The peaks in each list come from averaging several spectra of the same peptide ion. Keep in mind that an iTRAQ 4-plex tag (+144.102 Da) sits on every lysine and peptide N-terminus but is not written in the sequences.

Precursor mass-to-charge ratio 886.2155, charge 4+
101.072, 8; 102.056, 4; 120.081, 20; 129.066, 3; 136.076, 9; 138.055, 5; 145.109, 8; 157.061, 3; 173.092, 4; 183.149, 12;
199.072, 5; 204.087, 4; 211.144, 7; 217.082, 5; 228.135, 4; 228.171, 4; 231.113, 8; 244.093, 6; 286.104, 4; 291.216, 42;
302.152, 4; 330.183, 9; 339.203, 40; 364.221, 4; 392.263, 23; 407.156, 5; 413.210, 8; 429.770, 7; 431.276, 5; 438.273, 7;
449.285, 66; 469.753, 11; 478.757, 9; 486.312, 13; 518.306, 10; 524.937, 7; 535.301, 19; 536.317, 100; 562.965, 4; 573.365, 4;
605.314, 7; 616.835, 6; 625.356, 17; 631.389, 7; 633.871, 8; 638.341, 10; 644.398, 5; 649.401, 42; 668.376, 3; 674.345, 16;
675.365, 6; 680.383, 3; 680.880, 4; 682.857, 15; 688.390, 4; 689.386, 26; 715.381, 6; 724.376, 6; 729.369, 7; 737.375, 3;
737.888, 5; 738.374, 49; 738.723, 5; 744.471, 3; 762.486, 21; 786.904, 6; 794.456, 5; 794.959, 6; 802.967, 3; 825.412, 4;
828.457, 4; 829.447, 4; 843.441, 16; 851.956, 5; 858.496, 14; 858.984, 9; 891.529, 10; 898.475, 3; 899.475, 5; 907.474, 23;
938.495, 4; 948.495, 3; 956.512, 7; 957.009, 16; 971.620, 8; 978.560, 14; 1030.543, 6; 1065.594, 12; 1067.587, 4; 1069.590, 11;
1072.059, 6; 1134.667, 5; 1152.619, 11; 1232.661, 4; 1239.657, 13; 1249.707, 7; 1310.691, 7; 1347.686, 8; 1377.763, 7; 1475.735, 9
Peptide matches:
1. SKS[Phospho]ATLLYDQPLQVFTAASSSSELLSGTK 0.85
2. S[Phospho]KSATLLYDQPLQVFTAASSSSELLSGTK 0.10
Modified residues: phosphorylation on S3; Molecular formula: C145[13C]9H254N36[15N]3O53P; Matched intensity: 81%; Order not fixed by the main ion series: S1-L6, L12-Q13, T16-A17
What each peak is (first sequence):
536.317 → y4
449.285 → y3
738.374 → b10^2+
649.401 → y5
291.216 → y1
339.203 → internal QPL
689.386 → b10-H3PO4^2+
392.263 → y2
907.474 → b13^2+
762.486 → y6
120.081 → immonium F
535.301 → b7^2+
625.356 → b9-H3PO4^2+
674.345 → b9^2+
957.009 → b14^2+
682.857 → y13-NH3^2+
978.560 → y8
1239.657 → y11
1065.594 → y9
183.149 → internal PL-CO
1069.590 → b7
1152.619 → y10
469.753 → b6-H2O^2+
891.529 → y7
518.306 → y4-H2O
1475.735 → b10
478.757 → b6^2+
136.076 → immonium Y
971.620 → b7-H3PO4
413.210 → b5-H2O^2+
145.109 → tag ion
101.072 → immonium Q
1347.686 → b9
211.144 → internal PL
429.770 → b6-H3PO4^2+
438.273 → internal PLQV
1249.707 → b9-H3PO4
1377.763 → b10-H3PO4
956.512 → b6
631.389 → y5-H2O
1310.691 → y12
729.369 → b10-H2O^2+
794.959 → b12-H3PO4^2+ M+1
786.904 → b11^2+
244.093 → internal DQ
616.835 → b8^2+
1030.543 → b15^2+
1072.059 → b16-H2O^2+
407.156 → internal YDQ
431.276 → y3-H2O
794.456 → b12-H3PO4^2+
217.082 → internal SE
199.072 → internal SE-H2O
644.398 → b4-H3PO4
1232.661 → b8
938.495 → b6-H2O
573.365 → b3-H3PO4
1067.587 → b17-H3PO4^2+
825.412 → b5-H2O
228.135 → internal QV
102.056 → immonium E
173.092 → internal AT
898.475 → b13-H2O^2+
744.471 → y6-H2O
948.495 → b14-NH3^2+

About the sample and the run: The specimen is from Mus musculus. How were the ions fragmented? By HCD.